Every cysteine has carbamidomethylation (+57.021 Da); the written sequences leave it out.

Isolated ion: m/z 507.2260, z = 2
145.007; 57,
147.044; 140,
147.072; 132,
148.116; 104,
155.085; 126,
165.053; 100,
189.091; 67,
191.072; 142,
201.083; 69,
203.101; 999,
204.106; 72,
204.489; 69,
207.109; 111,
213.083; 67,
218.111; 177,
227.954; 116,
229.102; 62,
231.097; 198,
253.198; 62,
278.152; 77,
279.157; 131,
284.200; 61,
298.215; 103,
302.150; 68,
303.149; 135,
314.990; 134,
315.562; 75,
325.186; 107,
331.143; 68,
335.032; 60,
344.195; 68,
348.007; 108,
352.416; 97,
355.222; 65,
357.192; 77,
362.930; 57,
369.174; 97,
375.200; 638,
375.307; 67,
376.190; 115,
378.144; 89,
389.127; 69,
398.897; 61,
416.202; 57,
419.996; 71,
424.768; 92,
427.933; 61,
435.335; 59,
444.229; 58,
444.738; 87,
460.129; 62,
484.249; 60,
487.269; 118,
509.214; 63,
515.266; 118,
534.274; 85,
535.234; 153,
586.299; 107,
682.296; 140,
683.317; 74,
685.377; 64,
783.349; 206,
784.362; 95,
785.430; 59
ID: TETFCPMK (high, 99%)
Theoretical neutral mass: 1012.4358 Da
Precursor error: +1.6 ppm
Share of listed intensity explained: 36%
Bond coverage: 5 of 7
Order not fixed by the main ion series: T1-E2, M7-K8
Interpreted peaks: 203.101 a_2+, 375.200 y_3+, 783.349 y_6+, 231.097 b_2+, 535.234 y_4+, 682.296 y_5+, 278.152 y_2+, 357.192 y_3-H2O+, 204.106 a_2+ isotope, 389.127 CPM internal, 213.083 b_2-H2O+

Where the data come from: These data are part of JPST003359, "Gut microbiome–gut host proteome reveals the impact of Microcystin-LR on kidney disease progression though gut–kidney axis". Enzyme used for proteolysis: trypsin.